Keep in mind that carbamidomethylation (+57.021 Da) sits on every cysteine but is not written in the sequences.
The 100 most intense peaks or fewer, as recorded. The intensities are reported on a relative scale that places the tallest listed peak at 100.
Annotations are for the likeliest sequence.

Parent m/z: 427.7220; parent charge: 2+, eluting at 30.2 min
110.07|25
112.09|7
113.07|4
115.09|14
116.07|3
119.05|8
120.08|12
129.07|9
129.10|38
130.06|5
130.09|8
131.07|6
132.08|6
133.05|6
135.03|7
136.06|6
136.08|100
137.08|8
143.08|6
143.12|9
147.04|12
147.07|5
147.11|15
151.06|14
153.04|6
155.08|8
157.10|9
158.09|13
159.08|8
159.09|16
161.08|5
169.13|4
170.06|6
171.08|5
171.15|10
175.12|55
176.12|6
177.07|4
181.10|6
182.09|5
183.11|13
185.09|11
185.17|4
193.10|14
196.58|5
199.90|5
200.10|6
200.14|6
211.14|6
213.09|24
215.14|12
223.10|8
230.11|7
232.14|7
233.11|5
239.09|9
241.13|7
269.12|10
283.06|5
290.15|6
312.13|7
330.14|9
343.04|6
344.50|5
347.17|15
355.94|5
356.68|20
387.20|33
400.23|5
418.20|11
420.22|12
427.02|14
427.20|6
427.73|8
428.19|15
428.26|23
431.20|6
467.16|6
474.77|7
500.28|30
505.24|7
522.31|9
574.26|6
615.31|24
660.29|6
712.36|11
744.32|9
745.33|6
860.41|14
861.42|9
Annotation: 112.09: immonium R-NH3; 115.09: a2; 143.08: b2; 158.09: y1-NH3; 175.12: y1; 176.12: y1 iso1; 290.15: y2; 356.68: y6²⁺; 387.20: y3; 500.28: y4; 615.31: y5; 712.36: y6
Candidate: AAPDLPDR
Reliability: 0.99
Modifications: none
Chemical formula: C36H59N11O13
Calculated mass: 853.4294 Da
Mass error: +0.1 ppm
Explained intensity: 22%
Bonds covered: 6 of 7
Measured neutral mass: 853.429 Da
Stretches of unproven order: none

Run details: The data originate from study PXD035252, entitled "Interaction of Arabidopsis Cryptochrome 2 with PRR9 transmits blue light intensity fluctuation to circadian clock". Sample species: Arabidopsis thaliana. Sample details: genotype: PRR9:PRR9-GFP transgenic; material: seedlings; treatment: blue light 40 µmol m-2 s-1; time: 5 h blue light from ZT0 (ZT5); medium: MS medium with 3% sucrose; extract: GFP-Trap immunoprecipitation of PRR9-GFP, on-bead trypsin digest. The enzyme used for digestion was trypsin. Fragmentation: HCD; instrument: Orbitrap Fusion Lumos.